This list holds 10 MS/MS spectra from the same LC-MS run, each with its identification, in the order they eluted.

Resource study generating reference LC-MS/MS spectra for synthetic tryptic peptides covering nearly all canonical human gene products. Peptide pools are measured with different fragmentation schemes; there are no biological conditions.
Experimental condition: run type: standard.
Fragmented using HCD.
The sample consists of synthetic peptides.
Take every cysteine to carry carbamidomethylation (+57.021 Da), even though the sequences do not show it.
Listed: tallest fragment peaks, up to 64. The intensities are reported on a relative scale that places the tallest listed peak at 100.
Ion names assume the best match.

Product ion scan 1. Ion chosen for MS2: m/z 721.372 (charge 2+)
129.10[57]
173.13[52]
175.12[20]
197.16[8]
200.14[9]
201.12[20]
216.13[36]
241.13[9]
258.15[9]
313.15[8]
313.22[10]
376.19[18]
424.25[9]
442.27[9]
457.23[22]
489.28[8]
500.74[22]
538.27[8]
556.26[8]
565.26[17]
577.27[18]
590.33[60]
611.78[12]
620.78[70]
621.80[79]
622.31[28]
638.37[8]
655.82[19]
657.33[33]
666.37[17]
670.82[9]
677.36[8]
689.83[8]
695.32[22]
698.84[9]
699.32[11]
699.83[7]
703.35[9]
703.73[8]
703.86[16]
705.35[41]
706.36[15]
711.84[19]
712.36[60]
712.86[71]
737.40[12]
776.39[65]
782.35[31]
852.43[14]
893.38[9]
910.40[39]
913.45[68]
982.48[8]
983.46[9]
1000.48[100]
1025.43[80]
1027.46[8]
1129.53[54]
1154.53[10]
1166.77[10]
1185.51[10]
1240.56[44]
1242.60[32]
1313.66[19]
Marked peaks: 175.12 y1 | 200.14 b2 | 313.22 b3 | 376.19 y4 | 424.25 b4-H2O | 442.27 b4 | 457.23 y9²⁺ | 489.28 y5 | 500.74 y10²⁺ | 556.26 y11-H2O²⁺ | 565.26 y11²⁺ | 590.33 y6 | 621.80 y12²⁺ | 657.33 y13²⁺ | 666.37 b6 | 705.35 y7 | 712.36 precursor-H2O²⁺ | 712.86 precursor-NH3²⁺ | 737.40 b7 | 776.39 y8 | 852.43 b8 | 913.45 y9 | 982.48 y10-H2O | 983.46 y10-NH3 | 1000.48 y10 | 1129.53 y11 | 1242.60 y12 | 1313.66 y13
Shortlist:
#1 KALESHADTIGSGR, 0.99

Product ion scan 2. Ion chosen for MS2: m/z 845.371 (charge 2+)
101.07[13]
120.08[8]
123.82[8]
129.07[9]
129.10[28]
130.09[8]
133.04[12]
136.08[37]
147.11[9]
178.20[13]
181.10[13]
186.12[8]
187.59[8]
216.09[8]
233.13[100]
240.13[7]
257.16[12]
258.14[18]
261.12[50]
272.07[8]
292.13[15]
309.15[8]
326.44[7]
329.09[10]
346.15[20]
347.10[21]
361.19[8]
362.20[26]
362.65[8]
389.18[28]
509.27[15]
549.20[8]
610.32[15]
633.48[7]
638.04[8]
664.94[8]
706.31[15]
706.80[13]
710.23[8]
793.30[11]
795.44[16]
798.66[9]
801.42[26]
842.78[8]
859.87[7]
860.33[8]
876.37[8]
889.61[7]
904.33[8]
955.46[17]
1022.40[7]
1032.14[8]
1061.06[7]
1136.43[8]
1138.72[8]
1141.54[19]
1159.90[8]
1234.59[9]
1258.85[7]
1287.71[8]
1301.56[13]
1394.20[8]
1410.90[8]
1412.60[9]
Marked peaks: 101.07 Imm-Q | 120.08 Imm-F | 129.10 y1-H2O | 130.09 y1-NH3 | 133.04 Imm-C(cam) | 136.08 Imm-Y | 147.11 y1 | 186.12 internal-GK | 233.13 a2 | 257.16 y2-H2O | 258.14 y2-NH3 | 261.12 b2 | 292.13 internal-YQ | 329.09 internal-CGE-H2O | 346.15 internal-CGK | 347.10 internal-CGE | 361.19 a3 | 362.20 y3 | 389.18 b3 | 509.27 y4 | 549.20 b4 | 610.32 y5 | 706.31 y12-H2O²⁺ | 706.80 y12-NH3²⁺ | 795.44 y7 | 955.46 y8 | 1141.54 y10 | 1301.56 y11 | 1412.60 y12-NH3
Shortlist:
#1 PYQCGECGKTFSQK, 0.99

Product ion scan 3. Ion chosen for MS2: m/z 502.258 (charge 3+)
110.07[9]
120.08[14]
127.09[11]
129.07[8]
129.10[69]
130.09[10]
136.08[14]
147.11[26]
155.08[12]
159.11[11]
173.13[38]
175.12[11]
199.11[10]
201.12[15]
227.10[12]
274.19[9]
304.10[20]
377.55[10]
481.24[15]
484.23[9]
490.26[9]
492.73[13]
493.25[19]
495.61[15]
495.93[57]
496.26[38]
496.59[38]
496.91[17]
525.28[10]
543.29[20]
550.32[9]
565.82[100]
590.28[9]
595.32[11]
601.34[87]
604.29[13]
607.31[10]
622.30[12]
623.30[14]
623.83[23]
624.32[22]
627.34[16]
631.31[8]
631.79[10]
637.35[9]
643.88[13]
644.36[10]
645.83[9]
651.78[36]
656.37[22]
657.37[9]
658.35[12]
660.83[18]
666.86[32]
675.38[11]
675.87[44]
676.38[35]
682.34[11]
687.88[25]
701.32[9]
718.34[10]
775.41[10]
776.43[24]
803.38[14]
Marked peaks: 129.10 y1-H2O | 130.09 y1-NH3 | 147.11 y1 | 304.10 b3 | 496.59 precursor-NH3³⁺ | 565.82 y10²⁺ | 601.34 y11²⁺ | 622.30 b12-H2O²⁺ | 657.37 y6-H2O | 658.35 y6-NH3 | 666.86 y12²⁺ | 675.38 y6
Shortlist:
#1 DGMAPMVKSTSRPK, 0.90

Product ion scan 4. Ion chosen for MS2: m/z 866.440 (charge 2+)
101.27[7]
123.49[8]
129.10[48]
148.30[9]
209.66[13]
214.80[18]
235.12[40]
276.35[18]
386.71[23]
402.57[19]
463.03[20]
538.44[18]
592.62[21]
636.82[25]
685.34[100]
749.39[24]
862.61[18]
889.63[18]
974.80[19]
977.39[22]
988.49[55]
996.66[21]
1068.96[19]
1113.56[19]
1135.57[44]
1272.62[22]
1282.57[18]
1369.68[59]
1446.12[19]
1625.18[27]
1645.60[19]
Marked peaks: 235.12 internal-PH | 636.82 y10²⁺ | 685.34 y11²⁺ | 749.39 y12²⁺ | 988.49 y8 | 1135.57 y9 | 1272.62 y10 | 1369.68 y11
Shortlist:
#1 YAKPHFHYNNSVVR, 0.90

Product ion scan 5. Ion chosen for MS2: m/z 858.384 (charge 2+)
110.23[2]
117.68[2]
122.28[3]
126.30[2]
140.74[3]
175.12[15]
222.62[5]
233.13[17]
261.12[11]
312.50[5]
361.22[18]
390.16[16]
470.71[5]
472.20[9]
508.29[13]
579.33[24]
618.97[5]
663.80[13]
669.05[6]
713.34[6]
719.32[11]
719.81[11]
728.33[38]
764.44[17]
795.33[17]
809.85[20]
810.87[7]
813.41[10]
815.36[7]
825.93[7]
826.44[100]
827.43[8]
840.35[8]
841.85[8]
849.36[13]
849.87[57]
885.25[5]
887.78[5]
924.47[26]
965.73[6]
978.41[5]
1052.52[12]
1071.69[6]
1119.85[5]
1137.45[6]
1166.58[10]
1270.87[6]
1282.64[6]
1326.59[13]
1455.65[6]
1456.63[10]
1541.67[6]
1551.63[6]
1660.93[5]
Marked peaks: 175.12 y1 | 233.13 a2 | 261.12 b2 | 361.22 y3 | 390.16 b3 | 508.29 y4 | 579.33 y5 | 663.80 y11²⁺ | 719.32 y12-H2O²⁺ | 719.81 y12-NH3²⁺ | 728.33 y12²⁺ | 764.44 y7 | 809.85 y13²⁺ | 849.36 precursor-H2O²⁺ | 849.87 precursor-NH3²⁺ | 924.47 y8 | 1052.52 y9 | 1137.45 b9 | 1166.58 y10 | 1326.59 y11 | 1455.65 y12 | 1541.67 b13
Shortlist:
#1 PYECNQCGKAFSVR, 0.99

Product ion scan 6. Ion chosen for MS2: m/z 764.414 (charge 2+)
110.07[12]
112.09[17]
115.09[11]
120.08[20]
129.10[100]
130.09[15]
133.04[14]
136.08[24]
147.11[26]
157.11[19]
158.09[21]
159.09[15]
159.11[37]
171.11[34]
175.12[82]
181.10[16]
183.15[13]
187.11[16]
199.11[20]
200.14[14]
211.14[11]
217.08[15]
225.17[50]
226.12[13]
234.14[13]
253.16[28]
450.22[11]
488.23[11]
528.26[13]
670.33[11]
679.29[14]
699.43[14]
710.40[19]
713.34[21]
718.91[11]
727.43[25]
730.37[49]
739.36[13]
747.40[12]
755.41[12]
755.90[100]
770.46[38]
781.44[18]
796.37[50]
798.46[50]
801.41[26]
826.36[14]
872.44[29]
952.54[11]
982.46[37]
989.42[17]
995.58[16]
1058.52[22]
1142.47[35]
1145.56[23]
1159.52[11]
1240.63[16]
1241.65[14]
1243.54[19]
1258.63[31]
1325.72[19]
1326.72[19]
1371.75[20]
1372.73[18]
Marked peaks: 112.09 Imm-R-NH3 | 133.04 Imm-C(cam) | 157.11 y1-H2O | 158.09 y1-NH3 | 159.09 Imm-W | 171.11 internal-GL | 175.12 y1 | 226.12 internal-APG | 253.16 b2-NH3 | 488.23 y4-NH3 | 699.43 a6 | 710.40 b6-NH3 | 713.34 y7-NH3 | 727.43 b6 | 730.37 y7 | 755.41 precursor-H2O²⁺ | 755.90 precursor-NH3²⁺ | 770.46 a7 | 781.44 b7-NH3 | 798.46 b7 | 801.41 y8 | 872.44 y9 | 952.54 b9 | 1058.52 y10 | 1145.56 y11 | 1240.63 b12 | 1258.63 y12
Shortlist:
#1 RLLSWAAPGACGLR, 0.99

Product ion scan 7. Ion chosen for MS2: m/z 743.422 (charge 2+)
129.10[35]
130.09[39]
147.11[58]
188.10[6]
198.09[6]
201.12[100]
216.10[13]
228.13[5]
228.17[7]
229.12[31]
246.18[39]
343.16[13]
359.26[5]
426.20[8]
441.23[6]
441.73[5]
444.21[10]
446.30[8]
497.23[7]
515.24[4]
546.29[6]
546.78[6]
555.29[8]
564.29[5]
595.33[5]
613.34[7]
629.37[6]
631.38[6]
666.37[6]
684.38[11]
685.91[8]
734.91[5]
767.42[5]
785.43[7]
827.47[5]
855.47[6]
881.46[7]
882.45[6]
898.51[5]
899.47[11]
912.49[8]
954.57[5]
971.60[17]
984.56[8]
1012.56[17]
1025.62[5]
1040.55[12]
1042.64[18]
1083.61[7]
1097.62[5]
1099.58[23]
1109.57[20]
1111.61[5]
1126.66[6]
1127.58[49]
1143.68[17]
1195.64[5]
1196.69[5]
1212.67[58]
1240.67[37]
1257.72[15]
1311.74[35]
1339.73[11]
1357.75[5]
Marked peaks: 129.10 y1-H2O | 130.09 y1-NH3 | 147.11 y1 | 188.10 internal-NT-CO | 198.09 internal-NT-H2O | 201.12 a2 | 216.10 internal-NT | 228.13 internal-LN | 228.17 y2-H2O | 229.12 b2 | 246.18 y2 | 343.16 b3 | 359.26 y3 | 426.20 b4-H2O | 444.21 b4 | 446.30 y4 | 497.23 b5-H2O | 515.24 b5 | 555.29 b11-H2O²⁺ | 564.29 b11²⁺ | 629.37 y12²⁺ | 631.38 y6 | 685.91 y13²⁺ | 734.91 precursor-NH3²⁺ | 827.47 a8 | 855.47 b8 | 912.49 b9 | 954.57 y9-NH3 | 971.60 y9 | 1012.56 a10 | 1040.55 b10 | 1042.64 y10 | 1099.58 a11 | 1109.57 b11-H2O | 1126.66 y11-NH3 | 1127.58 b11 | 1143.68 y11 | 1212.67 a12 | 1240.67 b12 | 1257.72 y12 | 1311.74 a13 | 1339.73 b13
Shortlist:
#1 DLNTAARIGQSLVK, 0.99

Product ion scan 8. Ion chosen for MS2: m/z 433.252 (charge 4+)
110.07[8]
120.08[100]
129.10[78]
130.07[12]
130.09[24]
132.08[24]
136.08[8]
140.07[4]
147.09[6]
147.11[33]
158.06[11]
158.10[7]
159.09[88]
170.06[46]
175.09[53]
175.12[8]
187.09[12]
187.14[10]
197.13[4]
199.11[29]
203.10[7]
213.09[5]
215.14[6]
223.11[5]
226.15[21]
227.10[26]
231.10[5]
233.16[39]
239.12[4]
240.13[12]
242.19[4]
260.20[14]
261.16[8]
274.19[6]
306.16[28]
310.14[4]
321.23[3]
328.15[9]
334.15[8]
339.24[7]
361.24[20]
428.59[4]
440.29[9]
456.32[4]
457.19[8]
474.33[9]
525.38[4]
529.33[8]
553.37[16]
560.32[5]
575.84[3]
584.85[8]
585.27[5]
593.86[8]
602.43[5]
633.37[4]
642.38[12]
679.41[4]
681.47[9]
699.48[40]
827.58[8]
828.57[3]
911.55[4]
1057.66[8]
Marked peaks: 120.08 Imm-F | 129.10 y1-H2O | 130.09 y1-NH3 | 147.11 y1 | 159.09 Imm-W | 187.14 internal-IT-CO | 197.13 internal-IT-H2O | 199.11 internal-PE-CO | 203.10 internal-ET-CO | 213.09 internal-ET-H2O | 215.14 internal-IT | 226.15 internal-KP | 227.10 internal-PE | 231.10 internal-ET | 233.16 a2 | 242.19 y2-H2O | 260.20 y2 | 261.16 b2 | 306.16 internal-FW-CO | 310.14 internal-PET-H2O | 328.15 internal-PET | 334.15 internal-FW | 339.24 internal-PKI | 361.24 y3 | 428.59 y11³⁺ | 440.29 internal-PKIT | 456.32 y4-H2O | 457.19 internal-PETE | 474.33 y4 | 529.33 y9²⁺ | 553.37 internal-PKITL | 584.85 y10-H2O²⁺ | 593.86 y10²⁺ | 633.37 y11-H2O²⁺ | 642.38 y11²⁺ | 681.47 y6-H2O | 699.48 y6 | 1057.66 y9
Shortlist:
#1 LFWPETEKPKITLK, 0.99

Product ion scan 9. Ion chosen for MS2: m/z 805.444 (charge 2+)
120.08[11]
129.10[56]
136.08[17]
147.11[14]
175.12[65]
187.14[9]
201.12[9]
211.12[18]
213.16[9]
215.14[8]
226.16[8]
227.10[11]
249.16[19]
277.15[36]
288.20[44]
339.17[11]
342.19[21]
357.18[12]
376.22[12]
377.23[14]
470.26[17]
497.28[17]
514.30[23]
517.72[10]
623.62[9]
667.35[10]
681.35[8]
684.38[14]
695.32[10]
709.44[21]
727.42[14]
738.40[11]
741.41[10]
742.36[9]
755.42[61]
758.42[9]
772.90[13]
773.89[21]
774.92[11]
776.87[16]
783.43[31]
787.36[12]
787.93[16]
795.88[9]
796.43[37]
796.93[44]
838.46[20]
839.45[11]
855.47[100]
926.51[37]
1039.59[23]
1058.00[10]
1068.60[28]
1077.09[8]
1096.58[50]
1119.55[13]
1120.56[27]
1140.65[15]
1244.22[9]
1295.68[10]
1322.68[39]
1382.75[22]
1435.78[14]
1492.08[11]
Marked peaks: 120.08 Imm-F | 175.12 y1 | 187.14 internal-TL-CO | 211.12 b2-NH3 | 215.14 internal-TL | 227.10 internal-PE | 288.20 y2 | 342.19 b3 | 497.28 y4-NH3 | 514.30 y4 | 667.35 b6-NH3 | 684.38 b6 | 727.42 a7 | 738.40 b7-NH3 | 741.41 y6-NH3 | 755.42 b7 | 758.42 y6 | 796.43 precursor-H2O²⁺ | 796.93 precursor-NH3²⁺ | 838.46 y7-NH3 | 855.47 y7 | 926.51 y8 | 1039.59 y9 | 1068.60 a10 | 1096.58 b10 | 1140.65 y10 | 1322.68 b12 | 1382.75 y12 | 1435.78 b13
Shortlist:
#1 ARNQTLAPPFPELR, 0.99

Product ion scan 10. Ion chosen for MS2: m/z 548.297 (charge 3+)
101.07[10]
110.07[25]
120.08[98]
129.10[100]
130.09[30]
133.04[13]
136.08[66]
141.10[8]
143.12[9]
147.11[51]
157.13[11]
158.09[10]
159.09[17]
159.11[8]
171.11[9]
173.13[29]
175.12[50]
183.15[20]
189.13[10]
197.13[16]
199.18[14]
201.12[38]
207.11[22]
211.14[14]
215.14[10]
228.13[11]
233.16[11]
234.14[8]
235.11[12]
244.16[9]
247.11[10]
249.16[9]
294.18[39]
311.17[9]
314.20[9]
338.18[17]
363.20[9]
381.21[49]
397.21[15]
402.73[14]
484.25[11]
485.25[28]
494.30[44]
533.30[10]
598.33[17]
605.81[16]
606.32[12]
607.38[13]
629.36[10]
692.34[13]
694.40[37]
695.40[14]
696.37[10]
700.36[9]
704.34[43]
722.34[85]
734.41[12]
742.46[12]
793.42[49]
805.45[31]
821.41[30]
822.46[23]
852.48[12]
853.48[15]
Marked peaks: 101.07 Imm-Q | 120.08 Imm-F | 129.10 y1-H2O | 130.09 y1-NH3 | 136.08 Imm-Y | 147.11 y1 | 173.13 internal-SI-CO | 201.12 internal-SI | 207.11 internal-SF-CO | 228.13 internal-VQ | 235.11 internal-SF | 249.16 a2 | 294.18 y2 | 314.20 internal-SIL | 363.20 y3-H2O | 381.21 y3 | 402.73 y7-H2O²⁺ | 494.30 y4 | 605.81 y11²⁺ | 607.38 y5 | 694.40 y6 | 704.34 b6-H2O | 722.34 b6 | 793.42 a7 | 805.45 y7-NH3 | 821.41 b7 | 822.46 y7
Shortlist:
#1 LYRDSSVQSILSFK, 0.99